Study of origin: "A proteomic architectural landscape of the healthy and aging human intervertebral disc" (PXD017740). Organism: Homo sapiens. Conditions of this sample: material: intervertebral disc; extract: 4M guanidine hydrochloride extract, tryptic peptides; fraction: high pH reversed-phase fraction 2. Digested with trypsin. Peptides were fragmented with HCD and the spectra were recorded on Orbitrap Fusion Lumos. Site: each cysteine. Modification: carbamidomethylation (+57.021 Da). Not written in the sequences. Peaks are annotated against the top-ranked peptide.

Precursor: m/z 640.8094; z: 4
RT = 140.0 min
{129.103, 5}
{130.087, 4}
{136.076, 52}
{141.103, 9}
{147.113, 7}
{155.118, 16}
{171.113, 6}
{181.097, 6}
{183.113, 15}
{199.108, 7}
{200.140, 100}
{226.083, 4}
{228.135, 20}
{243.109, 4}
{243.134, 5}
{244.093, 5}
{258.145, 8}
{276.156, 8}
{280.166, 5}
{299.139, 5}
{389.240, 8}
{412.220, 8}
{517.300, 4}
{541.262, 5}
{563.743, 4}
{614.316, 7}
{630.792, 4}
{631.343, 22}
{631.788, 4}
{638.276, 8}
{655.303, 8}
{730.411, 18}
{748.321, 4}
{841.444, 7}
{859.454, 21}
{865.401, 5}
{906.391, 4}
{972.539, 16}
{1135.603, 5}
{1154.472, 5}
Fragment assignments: {"y1 +K": 147.113, "y2 +E": 276.156, "y3 +L": 389.240, "y4 +Q": 517.300, "y5 +N": 631.343, "y6 +V": 730.411, "y7 +E": 859.454, "y8 +L": 972.539, "y9 +Y": 1135.603, "b2 +NI": 228.135, "b8": 906.391, "y1-H2O": 129.103, "y1-NH3": 130.087, "y2-H2O": 258.145, "y5-NH3": 614.316, "y7-H2O": 841.444, "a2": 200.140, "int PT-CO": 171.113, "int PT-H2O": 181.097, "int PT": 199.108, "int EN-H2O": 226.083, "int NQ": 243.109, "int LE": 243.134, "int EN": 244.093, "int PTVN": 412.220, "imm Y": 136.076}
Hits:
1) NIPTVNENLENYYLEVNQLEK, carrying an aluminium ion in place of three protons (+23.958 Da) at an undetermined site (prob. 90%)
Precursor neutral mass: 2559.208 Da